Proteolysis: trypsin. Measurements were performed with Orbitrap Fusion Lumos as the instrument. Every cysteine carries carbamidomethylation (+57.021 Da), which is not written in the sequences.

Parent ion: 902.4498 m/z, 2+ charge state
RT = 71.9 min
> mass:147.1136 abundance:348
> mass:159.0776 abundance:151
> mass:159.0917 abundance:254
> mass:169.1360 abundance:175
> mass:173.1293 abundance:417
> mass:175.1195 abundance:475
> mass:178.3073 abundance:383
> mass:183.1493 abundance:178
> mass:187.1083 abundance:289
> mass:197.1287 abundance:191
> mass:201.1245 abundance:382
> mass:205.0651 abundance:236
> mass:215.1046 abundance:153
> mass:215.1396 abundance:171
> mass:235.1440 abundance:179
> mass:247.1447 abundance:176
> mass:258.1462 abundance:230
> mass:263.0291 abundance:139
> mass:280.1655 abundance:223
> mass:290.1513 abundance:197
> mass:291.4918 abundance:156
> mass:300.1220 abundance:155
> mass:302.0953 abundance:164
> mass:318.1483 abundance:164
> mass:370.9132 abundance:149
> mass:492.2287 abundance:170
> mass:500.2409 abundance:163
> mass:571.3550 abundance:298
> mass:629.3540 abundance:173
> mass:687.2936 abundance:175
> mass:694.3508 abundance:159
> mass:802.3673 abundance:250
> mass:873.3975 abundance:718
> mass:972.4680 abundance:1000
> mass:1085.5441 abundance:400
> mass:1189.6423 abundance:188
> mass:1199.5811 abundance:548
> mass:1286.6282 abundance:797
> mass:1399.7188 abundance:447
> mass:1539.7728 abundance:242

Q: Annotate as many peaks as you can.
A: 175.12 = y1, 492.23 = y4, 802.37 = y6, 873.40 = y7, 972.47 = y8, 1085.54 = y9, 1199.58 = y10, 1286.63 = y11, 1399.72 = y12, 201.12 = b2, 258.15 = b3, 1539.77 = y14-CH4SO, 173.13 = a2, 205.07 = internal-GM(+15.99), 318.15 = internal-GM(+15.99)L

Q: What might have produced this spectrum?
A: TVGM(+15.99)LSNIVAFYDMAR
Probability: 0.99

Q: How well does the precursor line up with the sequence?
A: We calculate m/z 902.4420, so the error is +8.6 ppm.

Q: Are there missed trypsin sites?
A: Missed sites: 0.

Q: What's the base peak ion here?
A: The peak at m/z 972.4680 comes from y8, that is, the last 8 residues (VAFYDMAR), charge 1+.

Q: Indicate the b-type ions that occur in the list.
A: b2 and b3.